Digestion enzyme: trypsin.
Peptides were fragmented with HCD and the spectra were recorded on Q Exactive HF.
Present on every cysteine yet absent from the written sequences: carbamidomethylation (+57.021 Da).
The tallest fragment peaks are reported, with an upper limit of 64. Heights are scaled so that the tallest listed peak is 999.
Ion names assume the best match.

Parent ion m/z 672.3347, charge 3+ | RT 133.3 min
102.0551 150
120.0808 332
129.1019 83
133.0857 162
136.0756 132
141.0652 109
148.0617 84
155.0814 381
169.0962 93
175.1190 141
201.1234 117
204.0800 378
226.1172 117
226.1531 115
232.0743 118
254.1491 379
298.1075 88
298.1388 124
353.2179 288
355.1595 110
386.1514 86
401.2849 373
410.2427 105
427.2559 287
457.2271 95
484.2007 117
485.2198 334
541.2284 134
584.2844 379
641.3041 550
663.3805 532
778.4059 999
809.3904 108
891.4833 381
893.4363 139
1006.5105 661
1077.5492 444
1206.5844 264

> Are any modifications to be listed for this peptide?
Negative.

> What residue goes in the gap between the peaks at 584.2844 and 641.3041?
Peak-to-peak difference 57.0197; matches glycine (G), residue mass 57.0215.

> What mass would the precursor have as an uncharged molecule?
Applying (m/z − 1.00728) × 3 yields 2013.982 Da.

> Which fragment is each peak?
immonium E = 102.0551; immonium F = 120.0808; internal PG = 155.0814; internal AP = 169.0962; y1 = 175.1190; a2 = 204.0800; internal APG = 226.1172; b2 = 232.0743; internal PGV = 254.1491; internal PAE = 298.1388; internal PGVV = 353.2179; internal GPAE = 355.1595; b4 = 386.1514; y3 = 401.2849; internal PAEAD = 484.2007; b5 = 485.2198; b6 = 584.2844; b7 = 641.3041; y5 = 663.3805; y6 = 778.4059; b9 = 809.3904; y7 = 891.4833; y8 = 1006.5105; y9 = 1077.5492; y10 = 1206.5844

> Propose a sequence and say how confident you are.
* CAPGVVGPAEADIDFDIIR (confidence 99%)

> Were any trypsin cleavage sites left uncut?
No missed sites.

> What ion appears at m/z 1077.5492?
m/z 1077.5492 corresponds to y9, i.e. the last 9 residues (ADIDFDIIR), charge 1+.

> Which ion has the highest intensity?
Peak m/z 778.4059 -> y6: the last 6 residues (DFDIIR), charge 1+.